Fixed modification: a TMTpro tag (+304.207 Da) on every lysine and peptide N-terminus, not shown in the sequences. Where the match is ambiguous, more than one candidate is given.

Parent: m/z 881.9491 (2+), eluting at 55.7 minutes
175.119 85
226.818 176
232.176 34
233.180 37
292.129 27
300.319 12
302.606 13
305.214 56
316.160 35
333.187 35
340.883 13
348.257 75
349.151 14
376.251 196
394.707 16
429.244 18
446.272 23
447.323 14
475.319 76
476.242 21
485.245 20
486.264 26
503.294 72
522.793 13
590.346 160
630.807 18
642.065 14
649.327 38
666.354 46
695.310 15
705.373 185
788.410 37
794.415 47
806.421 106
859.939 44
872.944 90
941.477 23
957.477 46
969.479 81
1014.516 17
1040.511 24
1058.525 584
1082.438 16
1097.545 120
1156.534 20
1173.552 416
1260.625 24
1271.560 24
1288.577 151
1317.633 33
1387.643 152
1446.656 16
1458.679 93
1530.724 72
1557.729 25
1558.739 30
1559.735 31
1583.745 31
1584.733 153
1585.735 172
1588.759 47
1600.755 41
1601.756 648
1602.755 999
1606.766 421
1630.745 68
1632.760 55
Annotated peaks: y_1+ = 175.119; y_3+ = 333.187; y_4+ = 446.272; y_5+ = 503.294; y_6+ = 666.354; y_7+ = 794.415; y_8+ = 957.477; y_9+ = 1058.525; y_10+ = 1173.552; y_11+ = 1288.577; y_12+ = 1387.643; b_1+ = 376.251; b_2+ = 475.319; b_3+ = 590.346; b_4+ = 705.373; b_5+ = 806.421; b_6+ = 969.479; b_7+ = 1097.545; b_9+ = 1317.633; y_3-NH3+ = 316.160; y_4-NH3+ = 429.244; y_5-NH3+ = 486.264; y_6-NH3+ = 649.327; y_9-H2O+ = 1040.511; y_10-NH3+ = 1156.534; y_11-NH3+ = 1271.560; b_5-H2O+ = 788.410; a_1+ = 348.257; a_2+ = 447.323; parent-H2O++ = 872.944; internal YQ = 292.129; internal QYG = 349.151; tag ion = 305.214
Top candidate: AVDDTYQYGLSAR
ID confidence: near certain
Modified residues: only the fixed ones
Chemical formula: C71[13C]7H120N18[15N]2O26
Calculated mass: 1761.8858 Da
Precursor error: -1.2 ppm
Share of listed intensity explained: 48%
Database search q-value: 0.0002
Measured neutral mass: 1761.884 Da

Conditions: The protease used was trypsin. The instrument used was Orbitrap Fusion Lumos.